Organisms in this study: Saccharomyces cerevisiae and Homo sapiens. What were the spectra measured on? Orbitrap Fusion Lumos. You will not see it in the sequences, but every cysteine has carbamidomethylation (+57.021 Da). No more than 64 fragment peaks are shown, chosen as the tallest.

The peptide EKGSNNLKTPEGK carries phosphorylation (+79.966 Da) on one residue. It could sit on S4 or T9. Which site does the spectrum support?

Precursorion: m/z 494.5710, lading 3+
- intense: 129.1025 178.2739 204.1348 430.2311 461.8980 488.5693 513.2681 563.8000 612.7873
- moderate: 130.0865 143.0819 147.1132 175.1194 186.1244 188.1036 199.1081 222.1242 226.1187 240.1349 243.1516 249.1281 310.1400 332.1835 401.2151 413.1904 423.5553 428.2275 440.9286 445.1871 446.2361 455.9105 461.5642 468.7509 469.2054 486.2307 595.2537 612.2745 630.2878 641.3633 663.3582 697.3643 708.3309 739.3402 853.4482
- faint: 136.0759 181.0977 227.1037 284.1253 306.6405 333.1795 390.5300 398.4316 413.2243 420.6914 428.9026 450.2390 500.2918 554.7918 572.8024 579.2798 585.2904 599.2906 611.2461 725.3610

The site is T9, and the peptide is written EKGSNNLKT[+79.9663]PEGK. Agreement with y5 at 611.2461, b6 at 630.2878 and y6 at 739.3402 is found for T9 but not for S4.

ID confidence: 0.99
Ions assigned: {"129.10": "y1-H2O", "130.09": "y1-NH3", "147.11": "y1", "186.12": "y2-H2O", "199.11": "int. PE-CO", "204.13": "y2", "227.10": "int. PE", "240.13": "b2-H2O", "284.13": "int. PEG", "306.64": "b6-H2O++", "333.18": "y3", "430.23": "y4", "488.57": "parent-H2O+++", "513.27": "y5-H3PO4", "563.80": "y11-H3PO4++", "611.25": "y5", "612.27": "b6-H2O", "612.79": "y11++", "630.29": "b6", "641.36": "y6-H3PO4", "725.36": "b7-H2O", "739.34": "y6", "853.45": "b8-H2O"}